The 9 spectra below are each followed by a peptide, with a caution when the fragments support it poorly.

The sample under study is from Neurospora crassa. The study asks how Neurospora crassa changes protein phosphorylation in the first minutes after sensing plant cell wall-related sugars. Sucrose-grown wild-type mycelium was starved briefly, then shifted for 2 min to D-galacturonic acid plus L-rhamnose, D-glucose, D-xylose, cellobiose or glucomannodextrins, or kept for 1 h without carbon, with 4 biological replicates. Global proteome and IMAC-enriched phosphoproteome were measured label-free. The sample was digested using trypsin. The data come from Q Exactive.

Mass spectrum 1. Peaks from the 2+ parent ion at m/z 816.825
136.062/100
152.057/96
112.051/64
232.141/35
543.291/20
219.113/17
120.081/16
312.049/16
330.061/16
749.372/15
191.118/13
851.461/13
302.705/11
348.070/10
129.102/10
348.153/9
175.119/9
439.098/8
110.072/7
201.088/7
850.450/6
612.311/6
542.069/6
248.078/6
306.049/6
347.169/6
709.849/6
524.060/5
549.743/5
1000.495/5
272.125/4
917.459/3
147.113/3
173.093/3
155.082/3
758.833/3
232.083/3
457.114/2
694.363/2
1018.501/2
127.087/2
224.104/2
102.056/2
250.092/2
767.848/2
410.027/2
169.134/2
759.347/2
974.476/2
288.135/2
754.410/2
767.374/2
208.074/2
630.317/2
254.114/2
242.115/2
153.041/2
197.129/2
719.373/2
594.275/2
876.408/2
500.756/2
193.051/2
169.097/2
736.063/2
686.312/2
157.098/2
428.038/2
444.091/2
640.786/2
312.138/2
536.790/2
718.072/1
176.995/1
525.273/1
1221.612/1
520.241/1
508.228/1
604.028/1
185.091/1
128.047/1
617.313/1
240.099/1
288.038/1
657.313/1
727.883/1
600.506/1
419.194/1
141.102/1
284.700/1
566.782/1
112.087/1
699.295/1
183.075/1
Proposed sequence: FAEATS[Phospho]VHS[Phospho]PVDGR [0.95]
Cleavages seen: 8 of 13
Identified fragments:
y1 +R	175.119
y2 +G	232.141
y3 +D	347.169
y5 +PV	543.291
b2 +FA	219.113
b3 +E	348.153
b4 +A	419.194
b5 +T	520.241
y5-18	525.273
y6-98	612.311
y7-98	749.372
y9-98^2	508.228
a2	191.118
precursor-98^2	767.848
int. AEA-18	254.114
int. AEA	272.125
E immonium	102.056
H immonium	110.072
R-17 immonium	112.087
F immonium	120.081

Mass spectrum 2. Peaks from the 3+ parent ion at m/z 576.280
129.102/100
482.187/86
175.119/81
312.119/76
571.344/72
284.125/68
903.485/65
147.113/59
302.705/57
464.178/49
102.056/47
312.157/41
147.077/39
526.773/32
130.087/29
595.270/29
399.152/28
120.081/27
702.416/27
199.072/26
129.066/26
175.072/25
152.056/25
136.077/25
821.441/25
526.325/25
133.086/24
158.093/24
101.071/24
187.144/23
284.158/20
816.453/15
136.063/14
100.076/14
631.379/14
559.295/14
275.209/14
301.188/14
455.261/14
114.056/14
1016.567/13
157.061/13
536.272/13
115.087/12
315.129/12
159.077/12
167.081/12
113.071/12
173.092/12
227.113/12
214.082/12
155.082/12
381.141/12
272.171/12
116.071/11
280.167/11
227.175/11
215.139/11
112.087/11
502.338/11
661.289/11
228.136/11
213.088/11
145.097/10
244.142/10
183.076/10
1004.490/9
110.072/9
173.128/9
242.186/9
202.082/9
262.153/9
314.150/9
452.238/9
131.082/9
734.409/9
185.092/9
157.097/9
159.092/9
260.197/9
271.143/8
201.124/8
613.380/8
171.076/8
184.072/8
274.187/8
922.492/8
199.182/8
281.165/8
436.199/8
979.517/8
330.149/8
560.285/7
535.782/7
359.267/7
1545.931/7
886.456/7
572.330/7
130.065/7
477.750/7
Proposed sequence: [Acetyl]-AS[Phospho]ESTILSNAENLKK [0.90]; [Acetyl]-ASES[Phospho]TILSNAENLKK [0.05]
These differ only in where the modification sits.
Cleavages seen: 9 of 14
Identified fragments for the leading candidate:
y1 +K	147.113
y2 +K	275.209
y4 +NL	502.338
y5 +E	631.379
y6 +A	702.416
y7 +N	816.453
y8 +S	903.485
y9 +L	1016.567
b1 +[Acetyl]-A	114.056
y1-18	129.102
y1-17	130.087
y8-17	886.456
b2-98	183.076
b3-98	312.119
b4-98	399.152
E immonium	102.056

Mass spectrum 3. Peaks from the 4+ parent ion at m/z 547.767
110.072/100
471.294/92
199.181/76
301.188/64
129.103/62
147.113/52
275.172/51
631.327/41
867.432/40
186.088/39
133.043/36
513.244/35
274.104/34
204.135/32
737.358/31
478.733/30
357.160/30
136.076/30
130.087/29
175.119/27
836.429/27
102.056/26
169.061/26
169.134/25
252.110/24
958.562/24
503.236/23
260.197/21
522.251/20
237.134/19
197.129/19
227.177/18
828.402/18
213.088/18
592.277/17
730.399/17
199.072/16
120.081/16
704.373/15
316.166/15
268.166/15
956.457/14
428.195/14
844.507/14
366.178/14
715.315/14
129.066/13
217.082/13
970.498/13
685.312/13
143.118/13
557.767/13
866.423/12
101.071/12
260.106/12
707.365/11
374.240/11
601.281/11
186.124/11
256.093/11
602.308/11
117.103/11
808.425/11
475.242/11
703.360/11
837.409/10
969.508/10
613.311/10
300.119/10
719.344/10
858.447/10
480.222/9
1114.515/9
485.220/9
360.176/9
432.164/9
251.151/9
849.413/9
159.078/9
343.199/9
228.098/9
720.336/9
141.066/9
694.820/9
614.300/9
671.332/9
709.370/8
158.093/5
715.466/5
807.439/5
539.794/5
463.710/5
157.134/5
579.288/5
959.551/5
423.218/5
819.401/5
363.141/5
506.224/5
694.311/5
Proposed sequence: VHEHPDLQSASEGAVC[Carbamidomethyl]PVAGK [0.99]
Cleavages seen: 18 of 20
Identified fragments:
y1 +K	147.113
y2 +G	204.135
y3 +A	275.172
y4 +V	374.240
y5 +P	471.294
y6 +C[Carbamidomethyl]	631.327
y6^2	316.166
y7 +V	730.399
y9 +GA	858.447
b2 +VH	237.134
b3 +E	366.178
b4 +H	503.236
b6 +PD	715.315
b7 +L	828.402
b8 +Q	956.457
b8^2	478.733
b9^2 +S	522.251
b10 +A	1114.515
b10^2	557.767
b11^2 +S	601.281
b13^2 +EG	694.311
y1-18	129.103
y1-17	130.087
y2-18	186.124
y6-17	614.300
b4-18	485.220
b9-18^2	513.244
b11-18^2	592.277
b13-18^2	685.312
a4	475.242
int. SEG-18	256.093
int. PVA	268.166
int. SEG	274.104
int. VC[Carbamidomethyl]P	357.160
int. AVC[Carbamidomethyl]P	428.195
Q immonium	101.071
E immonium	102.056
H immonium	110.072
C(cam) immonium	133.043

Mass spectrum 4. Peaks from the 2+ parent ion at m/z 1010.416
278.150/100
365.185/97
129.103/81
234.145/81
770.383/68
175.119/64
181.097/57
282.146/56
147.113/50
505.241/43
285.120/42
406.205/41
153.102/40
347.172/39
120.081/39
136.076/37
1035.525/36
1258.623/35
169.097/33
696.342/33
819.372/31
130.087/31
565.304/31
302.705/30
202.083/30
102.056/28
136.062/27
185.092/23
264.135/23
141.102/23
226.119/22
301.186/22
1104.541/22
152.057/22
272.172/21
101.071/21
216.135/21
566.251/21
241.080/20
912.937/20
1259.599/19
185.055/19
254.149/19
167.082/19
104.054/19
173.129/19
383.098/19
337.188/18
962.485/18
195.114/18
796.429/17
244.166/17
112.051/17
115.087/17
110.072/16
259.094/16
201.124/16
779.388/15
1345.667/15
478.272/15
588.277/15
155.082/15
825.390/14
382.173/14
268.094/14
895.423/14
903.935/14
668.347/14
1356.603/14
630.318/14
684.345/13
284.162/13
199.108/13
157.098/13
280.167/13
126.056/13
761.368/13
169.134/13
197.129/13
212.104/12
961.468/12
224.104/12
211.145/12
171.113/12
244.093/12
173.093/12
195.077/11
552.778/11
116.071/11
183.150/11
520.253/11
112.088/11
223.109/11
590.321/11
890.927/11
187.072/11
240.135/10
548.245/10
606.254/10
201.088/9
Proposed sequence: SNT[Phospho]PPSPGS[Phospho]PLEMSIMSK [0.98]
Cleavages seen: 11 of 17
Identified fragments:
y1 +K	147.113
y2 +S	234.145
y3 +M	365.185
y4 +I	478.272
y5 +S	565.304
y6 +M	696.342
y7 +E	825.390
y9 +PL	1035.525
y12 +PGS[Phospho]	1356.603
y15^2 +PPS	819.372
b2 +SN	202.083
b3 +T[Phospho]	383.098
y1-18	129.103
y1-17	130.087
y2-18	216.135
y3-18	347.172
y10-98	1104.541
y10-98^2	552.778
y12-98	1258.623
y13-98	1345.667
y15-98^2	770.383
b2-17	185.055
b3-98	285.120
b4-98	382.173
b6-98	566.251
int. PPS-18	264.135
int. PPS	282.146
E immonium	102.056
M immonium	104.054

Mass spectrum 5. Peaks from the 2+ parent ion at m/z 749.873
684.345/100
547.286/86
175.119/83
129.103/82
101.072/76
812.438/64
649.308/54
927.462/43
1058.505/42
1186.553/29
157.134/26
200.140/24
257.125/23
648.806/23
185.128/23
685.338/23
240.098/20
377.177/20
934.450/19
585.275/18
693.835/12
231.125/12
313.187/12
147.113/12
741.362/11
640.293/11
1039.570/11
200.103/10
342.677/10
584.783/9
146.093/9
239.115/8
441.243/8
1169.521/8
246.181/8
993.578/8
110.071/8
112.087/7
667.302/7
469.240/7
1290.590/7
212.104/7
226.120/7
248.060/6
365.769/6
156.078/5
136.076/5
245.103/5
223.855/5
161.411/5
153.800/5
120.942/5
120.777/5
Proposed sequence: LAQQMDKHGLSDR [0.99]
Cleavages seen: 9 of 12
Identified fragments:
y1 +R	175.119
y3 +SD	377.177
y5 +GL	547.286
y6 +H	684.345
y6^2	342.677
y7 +K	812.438
y8 +D	927.462
y9 +M	1058.505
y10 +Q	1186.553
b2 +LA	185.128
b3 +Q	313.187
b4 +Q	441.243
y10-17	1169.521
y10-18^2	584.783
y10-17^2	585.275
y11-18^2	648.806
y11-17^2	649.308
b8-18	934.450
a2	157.134
precursor-17^2	741.362
int. AQ	200.103
int. QQ	257.125
Q immonium	101.072
H immonium	110.071
R-17 immonium	112.087

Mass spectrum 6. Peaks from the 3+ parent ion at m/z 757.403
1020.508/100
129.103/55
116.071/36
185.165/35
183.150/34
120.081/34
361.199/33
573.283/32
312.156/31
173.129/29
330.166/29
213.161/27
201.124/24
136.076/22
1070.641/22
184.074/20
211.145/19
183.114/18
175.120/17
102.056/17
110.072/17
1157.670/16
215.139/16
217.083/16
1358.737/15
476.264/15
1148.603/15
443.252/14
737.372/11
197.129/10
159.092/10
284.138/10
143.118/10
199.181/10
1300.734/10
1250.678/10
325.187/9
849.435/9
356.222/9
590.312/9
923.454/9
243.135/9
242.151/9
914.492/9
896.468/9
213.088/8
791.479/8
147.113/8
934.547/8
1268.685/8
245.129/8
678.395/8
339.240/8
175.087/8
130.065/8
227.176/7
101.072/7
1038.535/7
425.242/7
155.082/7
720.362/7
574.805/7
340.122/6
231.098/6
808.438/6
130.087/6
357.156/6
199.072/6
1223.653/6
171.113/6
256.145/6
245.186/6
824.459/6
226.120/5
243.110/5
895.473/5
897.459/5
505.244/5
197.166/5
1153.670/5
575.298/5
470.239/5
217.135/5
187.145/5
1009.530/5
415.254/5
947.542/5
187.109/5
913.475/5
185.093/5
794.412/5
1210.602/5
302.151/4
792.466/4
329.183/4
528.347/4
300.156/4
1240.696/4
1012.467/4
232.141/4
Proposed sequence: LSELLQNNPIKPWFNPFGR [0.90]
Cleavages seen: 13 of 18
Identified fragments:
y1 +R	175.120
y2 +G	232.141
y4 +PF	476.264
y5 +N	590.312
y6 +F	737.372
y7 +W	923.454
y8 +P	1020.508
y9 +K	1148.603
y9^2	574.805
y11 +PI	1358.737
y15^2	914.492
b2 +LS	201.124
b3 +E	330.166
b4 +L	443.252
b9	1009.530
y3-18	361.199
y5-17	573.283
y14-17^2	849.435
b2-18	183.114
b3-18	312.156
b4-18	425.242
a2	173.129
a4	415.254
int. PFG	302.151
int. NPI	325.187
int. PIK	339.240
int. ELL	356.222
int. LQNN	470.239
Q immonium	101.072
E immonium	102.056
F immonium	120.081
W immonium	159.092

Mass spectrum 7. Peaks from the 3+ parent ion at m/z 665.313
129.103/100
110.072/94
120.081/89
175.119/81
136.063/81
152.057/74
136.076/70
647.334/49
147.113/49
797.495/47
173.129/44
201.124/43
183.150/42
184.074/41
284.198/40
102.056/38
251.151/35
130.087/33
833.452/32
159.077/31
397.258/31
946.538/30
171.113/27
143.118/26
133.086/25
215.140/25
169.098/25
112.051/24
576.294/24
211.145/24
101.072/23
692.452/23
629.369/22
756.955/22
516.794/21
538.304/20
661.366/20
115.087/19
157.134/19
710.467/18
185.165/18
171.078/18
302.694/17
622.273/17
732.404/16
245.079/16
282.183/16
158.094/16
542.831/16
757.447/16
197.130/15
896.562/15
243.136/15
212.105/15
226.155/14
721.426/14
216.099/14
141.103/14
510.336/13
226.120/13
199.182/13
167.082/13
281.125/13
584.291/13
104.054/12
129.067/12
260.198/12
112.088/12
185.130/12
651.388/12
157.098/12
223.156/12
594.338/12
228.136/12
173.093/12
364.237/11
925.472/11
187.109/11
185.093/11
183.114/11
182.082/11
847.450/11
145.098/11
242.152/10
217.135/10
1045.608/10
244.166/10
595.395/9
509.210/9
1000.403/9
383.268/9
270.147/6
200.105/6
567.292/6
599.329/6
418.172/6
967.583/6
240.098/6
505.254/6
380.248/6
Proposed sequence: NPS[Phospho]LM[Oxidation]GSDEAVSSLLHLK [0.80]; NPSLM[Oxidation]GS[Phospho]DEAVSSLLHLK [0.20]
These differ only in where the modification sits.
Identified fragments for the leading candidate:
y1 +K	147.113
y2 +L	260.198
y3 +H	397.258
y4 +L	510.336
y6 +SL	710.467
y7 +S	797.495
y8 +V	896.562
y9 +A	967.583
b2 +NP	212.105
y1-18	129.103
y1-17	130.087
y6-18	692.452
b3-98	281.125
b10-98	1000.403
E immonium	102.056
M immonium	104.054
H immonium	110.072

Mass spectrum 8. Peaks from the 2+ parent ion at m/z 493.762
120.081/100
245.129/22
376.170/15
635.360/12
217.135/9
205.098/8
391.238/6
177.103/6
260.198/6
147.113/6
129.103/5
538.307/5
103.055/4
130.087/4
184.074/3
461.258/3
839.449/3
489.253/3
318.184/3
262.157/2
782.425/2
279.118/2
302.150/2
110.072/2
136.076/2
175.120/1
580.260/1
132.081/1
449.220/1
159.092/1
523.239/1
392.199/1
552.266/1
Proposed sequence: FGFPFMLK [0.99]
Cleavages seen: 7 of 7
Identified fragments:
y1 +K	147.113
y2 +L	260.198
y3 +M	391.238
y4 +F	538.307
y5 +P	635.360
y5^2	318.184
y6 +F	782.425
y7 +G	839.449
b2 +FG	205.098
b4 +FP	449.220
y1-18	129.103
y1-17	130.087
a2	177.103
int. FP-28	217.135
int. FP	245.129
int. FM	279.118
int. GFP	302.150
int. PFM	376.170
int. FPF	392.199
int. PFML	489.253
int. FPFM	523.239
F immonium	120.081

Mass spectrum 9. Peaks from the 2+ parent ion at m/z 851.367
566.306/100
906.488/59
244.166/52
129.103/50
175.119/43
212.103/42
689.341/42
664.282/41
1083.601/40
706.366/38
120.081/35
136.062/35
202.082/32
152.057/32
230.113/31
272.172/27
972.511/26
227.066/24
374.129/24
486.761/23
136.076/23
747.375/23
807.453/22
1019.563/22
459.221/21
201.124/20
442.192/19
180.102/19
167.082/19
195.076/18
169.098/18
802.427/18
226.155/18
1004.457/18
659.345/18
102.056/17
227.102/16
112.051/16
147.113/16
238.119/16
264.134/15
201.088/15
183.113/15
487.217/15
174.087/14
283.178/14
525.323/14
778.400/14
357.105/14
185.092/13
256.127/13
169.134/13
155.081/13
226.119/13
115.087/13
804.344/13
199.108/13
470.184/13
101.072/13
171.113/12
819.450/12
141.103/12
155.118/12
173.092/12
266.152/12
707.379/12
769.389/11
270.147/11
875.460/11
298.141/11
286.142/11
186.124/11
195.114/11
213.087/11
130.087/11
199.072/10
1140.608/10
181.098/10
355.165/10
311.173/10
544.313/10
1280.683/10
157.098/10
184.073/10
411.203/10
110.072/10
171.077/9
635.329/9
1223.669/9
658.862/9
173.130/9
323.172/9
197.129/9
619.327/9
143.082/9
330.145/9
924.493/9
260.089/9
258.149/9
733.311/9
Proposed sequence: NSDGLISIAS[Phospho]PPQS[Phospho]R [0.85]; NSDGLIS[Phospho]IASPPQS[Phospho]R [0.15]
These differ only in where the modification sits.
Cleavages seen: 6 of 14
Identified fragments for the leading candidate:
y1 +R	175.119
y3 +QS[Phospho]	470.184
y5 +PP	664.282
b2 +NS	202.082
b4 +DG	374.129
b5 +L	487.217
y5-98	566.306
y6-98	733.311
y7-98	804.344
y8-98^2	459.221
y9-98	1004.457
b2-18	184.073
b4-17	357.105
a2	174.087
Q immonium	101.072